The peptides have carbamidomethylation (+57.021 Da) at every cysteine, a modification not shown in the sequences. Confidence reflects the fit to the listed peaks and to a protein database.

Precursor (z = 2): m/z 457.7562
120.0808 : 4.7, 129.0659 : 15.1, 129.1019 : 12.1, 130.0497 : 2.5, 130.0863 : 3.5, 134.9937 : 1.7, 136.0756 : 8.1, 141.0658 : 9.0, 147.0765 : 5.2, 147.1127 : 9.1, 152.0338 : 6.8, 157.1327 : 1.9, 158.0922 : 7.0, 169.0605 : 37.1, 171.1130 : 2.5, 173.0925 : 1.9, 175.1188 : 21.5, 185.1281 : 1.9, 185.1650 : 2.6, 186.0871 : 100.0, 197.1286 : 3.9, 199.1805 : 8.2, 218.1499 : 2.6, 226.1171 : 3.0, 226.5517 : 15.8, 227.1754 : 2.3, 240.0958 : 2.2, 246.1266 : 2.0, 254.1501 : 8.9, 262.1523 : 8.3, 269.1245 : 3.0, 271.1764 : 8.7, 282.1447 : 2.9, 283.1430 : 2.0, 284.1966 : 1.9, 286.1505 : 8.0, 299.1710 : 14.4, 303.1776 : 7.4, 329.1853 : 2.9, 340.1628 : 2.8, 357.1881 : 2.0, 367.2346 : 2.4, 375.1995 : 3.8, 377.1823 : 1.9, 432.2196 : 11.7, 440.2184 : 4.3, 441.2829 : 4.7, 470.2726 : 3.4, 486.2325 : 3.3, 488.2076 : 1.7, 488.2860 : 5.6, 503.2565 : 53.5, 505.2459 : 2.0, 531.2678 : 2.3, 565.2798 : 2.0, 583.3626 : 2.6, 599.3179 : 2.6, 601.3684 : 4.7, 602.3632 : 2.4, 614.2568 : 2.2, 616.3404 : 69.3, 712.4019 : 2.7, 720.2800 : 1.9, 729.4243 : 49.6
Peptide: GQILAERQ - 99%
Chemical formula: C38H67N13O13
Precursor mass error: -0.3 ppm
Share of listed intensity explained: 69%
Cleavages seen: 6 of 7
Protein: ABC transporter permease (CBS1_06685, A0ABX5QSN2)
Protein positions: 454-461
Species: Fervidobacterium changbaicum
Cleavage: one end was not made by the enzyme
Stretches of unproven order: G1-Q2
Marked peaks:
b2+ 186.0871
y5+ 616.3404
y4+ 503.2565
y6+ 729.4243
b2-NH3+ 169.0605
y1-H2O+ 129.0659
b3+ 299.1710
y3+ 432.2196
a3+ 271.1764
internal IL-CO 199.1805
y2-NH3+ 286.1505
y2+ 303.1776
a2+ 158.0922
y1+ 147.0765
internal LAER 470.2726
y4-NH3+ 486.2325
b3-NH3+ 282.1447
y6-NH3+ 712.4019
y5-NH3+ 599.3179
y1-NH3+ 130.0497
internal IL 227.1754
internal AER 357.1881
internal LA-CO 157.1327
internal LA 185.1281

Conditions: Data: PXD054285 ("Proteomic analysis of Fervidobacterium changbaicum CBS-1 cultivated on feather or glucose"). The sample under study is from Fervidobacterium changbaicum. Sample conditions: strain: CBS-1; genome: CP026721. Protease used: trypsin. Instrument | Orbitrap Exploris 480.